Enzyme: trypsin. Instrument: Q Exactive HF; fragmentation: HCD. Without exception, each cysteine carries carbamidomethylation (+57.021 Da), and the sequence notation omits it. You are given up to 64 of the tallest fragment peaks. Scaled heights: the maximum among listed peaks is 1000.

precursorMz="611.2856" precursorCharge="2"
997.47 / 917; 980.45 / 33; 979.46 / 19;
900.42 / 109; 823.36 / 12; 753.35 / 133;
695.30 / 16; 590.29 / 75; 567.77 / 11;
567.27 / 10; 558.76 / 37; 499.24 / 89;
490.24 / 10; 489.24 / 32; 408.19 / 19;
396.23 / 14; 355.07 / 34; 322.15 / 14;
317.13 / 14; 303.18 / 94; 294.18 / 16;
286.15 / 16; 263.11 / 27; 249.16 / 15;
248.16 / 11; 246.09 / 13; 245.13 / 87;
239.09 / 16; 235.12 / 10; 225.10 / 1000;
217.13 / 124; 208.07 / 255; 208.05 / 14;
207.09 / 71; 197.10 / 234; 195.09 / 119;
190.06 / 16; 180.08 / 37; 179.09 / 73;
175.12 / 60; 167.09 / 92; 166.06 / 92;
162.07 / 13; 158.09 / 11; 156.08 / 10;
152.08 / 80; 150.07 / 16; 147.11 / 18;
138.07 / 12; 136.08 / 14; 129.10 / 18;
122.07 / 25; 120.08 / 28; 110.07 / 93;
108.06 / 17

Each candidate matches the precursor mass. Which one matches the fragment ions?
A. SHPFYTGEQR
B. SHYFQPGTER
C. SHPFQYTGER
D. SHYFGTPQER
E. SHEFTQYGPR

Answer: A, SHPFYTGEQR. Matched b and y ions: 11 for A, 5 for B, 8 for C, 5 for D and 5 for E.

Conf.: 99%
Peaks accounted for: 175.12 (y1), 303.18 (y2), 489.24 (y4), 590.29 (y5), 753.35 (y6), 900.42 (y7), 997.47 (y8), 499.24 (y8(2+)), 567.77 (y9(2+)), 225.10 (b2), 322.15 (b3), 158.09 (y1-17), 286.15 (y2-17), 979.46 (y8-18), 980.45 (y8-17), 490.24 (y8-18(2+)), 558.76 (y9-18(2+)), 207.09 (b2-18), 197.10 (a2), 217.13 (int(PF-28)), 235.12 (int(HP)), 245.13 (int(PF)), 408.19 (int(PFY)), 695.30 (int(PFYTGE)), 110.07 (imm. H), 120.08 (imm. F), 136.08 (imm. Y)